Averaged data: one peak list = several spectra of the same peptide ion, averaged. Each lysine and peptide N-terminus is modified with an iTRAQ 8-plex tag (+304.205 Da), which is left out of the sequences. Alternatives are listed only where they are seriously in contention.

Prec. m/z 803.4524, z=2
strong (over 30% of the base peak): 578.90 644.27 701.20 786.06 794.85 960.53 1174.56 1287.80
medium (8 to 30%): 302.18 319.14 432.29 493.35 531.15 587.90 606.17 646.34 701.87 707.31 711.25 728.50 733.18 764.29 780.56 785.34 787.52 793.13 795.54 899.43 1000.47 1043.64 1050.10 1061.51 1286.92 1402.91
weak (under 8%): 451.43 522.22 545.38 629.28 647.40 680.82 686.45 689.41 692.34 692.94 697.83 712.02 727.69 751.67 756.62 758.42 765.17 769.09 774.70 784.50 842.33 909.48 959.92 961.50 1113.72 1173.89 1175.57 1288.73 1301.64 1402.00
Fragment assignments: y2 (319.14) | y3 (432.29) | y4 (545.38) | y5 (646.34) | y7 (842.33) | y8 (899.43) | y9 (1000.47) | y10 (1113.72) | b2 (493.35) | b3 (606.17) | b4 (707.31) | b5 (764.29) | b7 (960.53) | b8 (1061.51) | b9 (1174.56) | b10 (1287.80) | b11 (1402.00) | y2-17 (302.18) | y5-17 (629.28) | b4-18 (689.41) | b8-18 (1043.64) | parent-18^2 (794.85) | y5 M+1 (647.40) | b5 M+1 (765.17) | b7 M+1 (961.50) | b9 M+1 (1175.57) | b10 M+1 (1288.73)
Possible sequences:
* GMLTGPVTILNW [secure]
Explained intensity: 50% | Cleavages seen: 9 of 11

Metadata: Species: Arabidopsis thaliana. Fragmentation used: CID. The fragment scans are low resolution (about ±0.5 m/z).